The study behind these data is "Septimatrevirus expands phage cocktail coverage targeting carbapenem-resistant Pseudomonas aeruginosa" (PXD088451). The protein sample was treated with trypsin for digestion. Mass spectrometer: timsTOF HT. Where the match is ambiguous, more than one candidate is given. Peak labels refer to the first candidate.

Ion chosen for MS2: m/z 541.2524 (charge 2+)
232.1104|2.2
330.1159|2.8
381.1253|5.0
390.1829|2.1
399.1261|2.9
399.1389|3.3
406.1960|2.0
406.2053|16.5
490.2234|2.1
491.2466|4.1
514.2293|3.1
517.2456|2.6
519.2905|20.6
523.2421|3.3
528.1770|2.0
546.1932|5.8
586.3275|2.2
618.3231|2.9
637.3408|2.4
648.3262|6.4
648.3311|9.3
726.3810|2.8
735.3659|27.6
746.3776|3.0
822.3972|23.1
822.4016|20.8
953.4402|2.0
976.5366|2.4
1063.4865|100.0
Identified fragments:
| m/z | ion |
|---|---|
| 406.2053 | y4 |
| 519.2905 | y5 +L |
| 648.3311 | y6 +E |
| 735.3659 | y7 +S |
| 822.3972 | y8 +S |
| 953.4402 | y9 +M |
| 330.1159 | b3-NH3 |
| 546.1932 | b5-NH3 |
| 232.1104 | a2 |
Best hit: QMSSELGSSR, 0.99
Modified residues: none
Chemical formula: C41H72N14O18S
Theoretical neutral mass: 1080.4870 Da
Intensity explained: 39%
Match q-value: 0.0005
Observed mass: 1080.490 Da